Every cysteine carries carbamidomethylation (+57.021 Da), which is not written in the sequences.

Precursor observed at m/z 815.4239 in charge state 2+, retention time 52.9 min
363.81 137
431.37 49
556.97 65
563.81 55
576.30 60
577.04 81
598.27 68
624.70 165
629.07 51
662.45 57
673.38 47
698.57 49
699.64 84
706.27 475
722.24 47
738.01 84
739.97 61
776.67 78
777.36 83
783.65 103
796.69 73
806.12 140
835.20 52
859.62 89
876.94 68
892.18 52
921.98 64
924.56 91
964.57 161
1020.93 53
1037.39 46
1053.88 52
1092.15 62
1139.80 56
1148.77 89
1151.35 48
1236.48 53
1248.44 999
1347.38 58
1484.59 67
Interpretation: MSYPNLFSIISETK
Reliability: 90%
Alternatives: -
PTMs: none
Precursor error: +13.0 ppm
Bonds covered: 5 of 13
Stretches of unproven order: M1-Y3, P4-N5, S8-I9, I10-K14
Assignments: 577.04 = y5, 624.70 = y11^2, 673.38 = y6-NH3, 706.27 = b6, 777.36 = y7, 806.12 = precursor-H2O^2, 835.20 = b7-H2O, 924.56 = y8, 1037.39 = y9, 1148.77 = b10-H2O, 1236.48 = b11-NH3, 1248.44 = y11

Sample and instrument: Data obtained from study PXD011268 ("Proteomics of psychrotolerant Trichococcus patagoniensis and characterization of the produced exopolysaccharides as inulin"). This sample is of Trichococcus patagoniensis origin. Sample details: strain: DSM 18806T; material: cells; treatment: growth at 0 °C; extract: French press lysate, in-gel tryptic digest; fraction: gel slice b. Proteins were proteolysed with trypsin. How were the spectra acquired? On LTQ Orbitrap, using CID. Fragments were measured at unit resolution, so match them within 0.5 m/z.